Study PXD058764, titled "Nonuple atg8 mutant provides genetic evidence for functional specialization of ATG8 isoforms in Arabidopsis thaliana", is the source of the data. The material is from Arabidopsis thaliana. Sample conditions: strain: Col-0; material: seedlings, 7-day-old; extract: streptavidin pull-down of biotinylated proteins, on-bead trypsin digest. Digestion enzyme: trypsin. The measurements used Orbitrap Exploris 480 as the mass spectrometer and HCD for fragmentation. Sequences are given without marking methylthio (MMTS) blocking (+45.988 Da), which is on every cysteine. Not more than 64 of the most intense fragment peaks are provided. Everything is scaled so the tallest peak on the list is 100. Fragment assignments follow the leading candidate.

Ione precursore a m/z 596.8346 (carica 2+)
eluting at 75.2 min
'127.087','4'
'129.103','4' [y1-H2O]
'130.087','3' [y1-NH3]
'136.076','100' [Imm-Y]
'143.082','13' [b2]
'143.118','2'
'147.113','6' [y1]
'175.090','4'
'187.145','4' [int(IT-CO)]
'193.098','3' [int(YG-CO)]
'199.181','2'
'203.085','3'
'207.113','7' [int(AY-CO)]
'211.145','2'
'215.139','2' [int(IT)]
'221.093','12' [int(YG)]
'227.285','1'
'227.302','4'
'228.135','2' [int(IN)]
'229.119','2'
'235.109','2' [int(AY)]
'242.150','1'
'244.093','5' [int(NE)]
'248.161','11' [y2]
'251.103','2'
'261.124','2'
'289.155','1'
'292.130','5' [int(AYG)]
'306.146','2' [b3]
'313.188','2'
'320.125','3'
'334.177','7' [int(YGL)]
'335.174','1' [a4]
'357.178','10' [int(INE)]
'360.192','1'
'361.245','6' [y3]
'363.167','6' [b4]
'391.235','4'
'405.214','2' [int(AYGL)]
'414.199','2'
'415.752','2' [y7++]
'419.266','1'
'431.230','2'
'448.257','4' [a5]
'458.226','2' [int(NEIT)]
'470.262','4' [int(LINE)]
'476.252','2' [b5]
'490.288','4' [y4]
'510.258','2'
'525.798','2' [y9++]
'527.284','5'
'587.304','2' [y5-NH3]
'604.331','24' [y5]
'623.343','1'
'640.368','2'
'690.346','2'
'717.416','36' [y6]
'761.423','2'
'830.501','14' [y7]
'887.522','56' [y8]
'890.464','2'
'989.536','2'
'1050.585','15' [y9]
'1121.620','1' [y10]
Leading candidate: AAYGLINEITK
Confidence in the match: near certain, 99%
Alternative assignments: none in contention
Mods: none | Formula: C54H89N13O17 | Bonds covered: 10 of 10 | Measured neutral mass: 1191.655 Da | Residues the ladder does not order: none